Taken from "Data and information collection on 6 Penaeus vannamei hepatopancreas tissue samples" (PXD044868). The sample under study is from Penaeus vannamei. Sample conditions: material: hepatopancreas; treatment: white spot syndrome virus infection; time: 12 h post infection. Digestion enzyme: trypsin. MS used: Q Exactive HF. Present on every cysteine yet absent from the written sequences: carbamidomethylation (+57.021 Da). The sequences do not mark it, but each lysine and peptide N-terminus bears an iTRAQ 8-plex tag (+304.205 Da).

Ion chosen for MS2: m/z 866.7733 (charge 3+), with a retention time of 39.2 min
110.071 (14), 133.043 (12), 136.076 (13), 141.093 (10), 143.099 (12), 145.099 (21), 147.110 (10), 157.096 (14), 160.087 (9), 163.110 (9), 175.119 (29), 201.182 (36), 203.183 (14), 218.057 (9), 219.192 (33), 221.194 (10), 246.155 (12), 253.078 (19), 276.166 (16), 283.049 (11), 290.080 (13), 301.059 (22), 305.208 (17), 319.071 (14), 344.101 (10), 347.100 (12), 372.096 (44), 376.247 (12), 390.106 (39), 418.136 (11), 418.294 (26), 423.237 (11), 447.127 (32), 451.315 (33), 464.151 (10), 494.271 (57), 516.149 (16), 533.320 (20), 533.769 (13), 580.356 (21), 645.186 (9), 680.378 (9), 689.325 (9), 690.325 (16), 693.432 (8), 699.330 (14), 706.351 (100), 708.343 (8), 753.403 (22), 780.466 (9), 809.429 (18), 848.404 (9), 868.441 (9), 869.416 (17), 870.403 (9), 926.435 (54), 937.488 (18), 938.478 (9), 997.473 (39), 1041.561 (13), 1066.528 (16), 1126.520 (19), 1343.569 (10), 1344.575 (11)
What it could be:
- LDFEQEM(ox)TTAASSSSLEK: 99%
Formula: C96[13C]14H180N26[15N]2O41S
Precursor error: -0.4 ppm
Explained intensity: 17%
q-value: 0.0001
Precursor neutral mass: 2597.298 Da
Cleavage: one end was not made by the enzyme
Order not fixed by the main ion series: F3-E4, M7-A11, S15-L16
Peak labels: 305.208 whole tag | 418.294 b1 | 451.315 y1 | 533.320 b2 | 580.356 y2 | 689.325 y16(3+) | 780.466 y4 | 809.429 b4 | 937.488 b5 | 1041.561 y7 | 1066.528 b6